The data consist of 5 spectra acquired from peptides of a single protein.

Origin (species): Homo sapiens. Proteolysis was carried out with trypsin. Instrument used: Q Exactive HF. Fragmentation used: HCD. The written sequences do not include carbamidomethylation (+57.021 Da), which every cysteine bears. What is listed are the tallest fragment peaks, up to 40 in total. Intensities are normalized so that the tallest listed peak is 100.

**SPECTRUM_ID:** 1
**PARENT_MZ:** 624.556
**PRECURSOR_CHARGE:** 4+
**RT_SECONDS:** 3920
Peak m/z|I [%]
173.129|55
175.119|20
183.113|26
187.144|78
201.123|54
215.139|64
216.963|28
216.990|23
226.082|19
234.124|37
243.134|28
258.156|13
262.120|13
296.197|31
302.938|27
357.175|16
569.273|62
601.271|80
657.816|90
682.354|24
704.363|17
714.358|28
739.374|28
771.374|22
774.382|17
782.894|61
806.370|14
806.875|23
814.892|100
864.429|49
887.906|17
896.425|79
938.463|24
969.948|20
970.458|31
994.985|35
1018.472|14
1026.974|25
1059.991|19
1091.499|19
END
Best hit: VTLENFYSNLIAQHEEREM[+15.9949]R [99%]
Fragment annotation: y1 175.119, y9²⁺ 601.271, y10²⁺ 657.816, y11²⁺ 714.358, y12²⁺ 771.374, y13²⁺ 814.892, y14²⁺ 896.425, y15²⁺ 969.948, y16²⁺ 1026.974, y17²⁺ 1091.499, b2 201.123, b6 704.363, y2-CH4SO 258.156, y9-CH4SO²⁺ 569.273, y11-CH4SO²⁺ 682.354, y12-CH4SO²⁺ 739.374, y13-CH4SO²⁺ 782.894, y13-NH3²⁺ 806.370, y14-CH4SO²⁺ 864.429, y14-NH3²⁺ 887.906, y16-CH4SO²⁺ 994.985, y16-NH3²⁺ 1018.472, b2-H2O 183.113, b3-H2O 296.197, a2 173.129, internal-TL-CO 187.144, internal-TL 215.139, internal-NF-CO 234.124, internal-LE 243.134, internal-NF 262.120, internal-LEN 357.175, y13-NH3²⁺ iso1 806.875, y15²⁺ iso1 970.458

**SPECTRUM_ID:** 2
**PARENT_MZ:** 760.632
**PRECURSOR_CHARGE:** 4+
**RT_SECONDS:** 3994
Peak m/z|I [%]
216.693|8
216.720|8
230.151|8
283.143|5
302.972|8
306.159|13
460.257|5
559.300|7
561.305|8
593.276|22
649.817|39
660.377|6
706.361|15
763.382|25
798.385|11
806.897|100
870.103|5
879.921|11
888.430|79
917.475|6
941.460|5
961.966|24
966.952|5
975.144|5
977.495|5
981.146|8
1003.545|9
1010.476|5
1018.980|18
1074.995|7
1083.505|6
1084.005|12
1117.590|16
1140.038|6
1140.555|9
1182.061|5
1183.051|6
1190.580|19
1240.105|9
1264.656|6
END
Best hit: VTMTKVTLENFYSNLIAQHEEREMR [99%]
Fragment annotation: y2 306.159, y9²⁺ 593.276, y10²⁺ 649.817, y11²⁺ 706.361, y12²⁺ 763.382, y13²⁺ 806.897, y14²⁺ 888.430, y15²⁺ 961.966, y16²⁺ 1018.980, y17²⁺ 1083.505, y18²⁺ 1140.038, y19²⁺ 1190.580, y20²⁺ 1240.105, b5 561.305, b6 660.377, b9 1003.545, b10 1117.590, b10²⁺ 559.300, b11 1264.656, y13-NH3²⁺ 798.385, y14-NH3²⁺ 879.921, y16-NH3²⁺ 1010.476, y17-NH3²⁺ 1074.995, y19-NH3²⁺ 1182.061, internal-TK 230.151, internal-MTKV 460.257, y17²⁺ iso1 1084.005

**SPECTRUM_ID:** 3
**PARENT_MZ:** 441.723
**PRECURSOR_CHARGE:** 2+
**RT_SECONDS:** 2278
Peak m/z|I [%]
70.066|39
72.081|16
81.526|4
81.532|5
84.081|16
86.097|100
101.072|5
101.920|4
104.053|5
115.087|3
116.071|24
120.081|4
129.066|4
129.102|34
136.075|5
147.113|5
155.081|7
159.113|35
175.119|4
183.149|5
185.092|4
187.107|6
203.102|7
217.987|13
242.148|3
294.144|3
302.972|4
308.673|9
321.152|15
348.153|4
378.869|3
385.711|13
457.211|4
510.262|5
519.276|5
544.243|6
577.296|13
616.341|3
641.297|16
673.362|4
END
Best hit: GAIPSYM[+15.9949]K [99%]
Fragment annotation: y1 147.113, y2 294.144, y3 457.211, y4 544.243, y5 641.297, y5²⁺ 321.152, b2 129.066, b3 242.148, y1-H2O 129.102, y5-CH4SO 577.296, a2 101.072, internal-PS 185.092, internal-PSY 348.153, imm(P) 70.066, imm(K-NH3) 84.081, imm(L/I) 86.097, imm(M) 104.053, imm(Y) 136.075

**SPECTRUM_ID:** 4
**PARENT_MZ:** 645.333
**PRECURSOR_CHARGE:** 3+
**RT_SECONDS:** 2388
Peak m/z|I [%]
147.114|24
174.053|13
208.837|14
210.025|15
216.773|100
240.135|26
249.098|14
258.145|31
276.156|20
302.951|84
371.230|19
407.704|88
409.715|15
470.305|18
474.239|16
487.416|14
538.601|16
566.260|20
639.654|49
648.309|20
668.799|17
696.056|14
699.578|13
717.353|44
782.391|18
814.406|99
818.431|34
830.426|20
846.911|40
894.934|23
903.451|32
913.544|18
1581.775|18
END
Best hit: KLEKVMEEEGLKDEEK [99%]
Fragment annotation: y1 147.114, y2 276.156, y7 818.431, y7²⁺ 409.715, y8²⁺ 474.239, y11²⁺ 668.799, y13²⁺ 782.391, y14²⁺ 846.911, y15²⁺ 903.451, b3 371.230, y2-H2O 258.145, y15-NH3²⁺ 894.934, p-NH3³⁺ 639.654

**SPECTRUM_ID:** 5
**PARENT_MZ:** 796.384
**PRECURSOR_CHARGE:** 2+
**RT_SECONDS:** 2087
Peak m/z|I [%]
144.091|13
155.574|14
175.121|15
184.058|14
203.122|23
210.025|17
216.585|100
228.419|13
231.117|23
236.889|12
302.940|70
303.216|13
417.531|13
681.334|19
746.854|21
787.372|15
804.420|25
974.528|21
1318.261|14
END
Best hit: VMEEEGLKDEEKR [99%]
Fragment annotation: y1 175.121, y2 303.216, y6 804.420, y8 974.528, y11²⁺ 681.334, y12²⁺ 746.854, b2 231.117, a2 203.122, p-H2O²⁺ 787.372

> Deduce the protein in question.
Serine/threonine-protein kinase 38 (STK38, Q15208).

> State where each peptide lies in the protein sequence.
VTMTKVTLENFYSNLIAQHEEREMR (20-44), VTLENFYSNLIAQHEEREMR (25-44), KLEKVMEEEGLKDEEK (47-62), VMEEEGLKDEEKR (51-63), GAIPSYMK (455-462).

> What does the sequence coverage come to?
Coverage: 50 of 465 residues, 11%.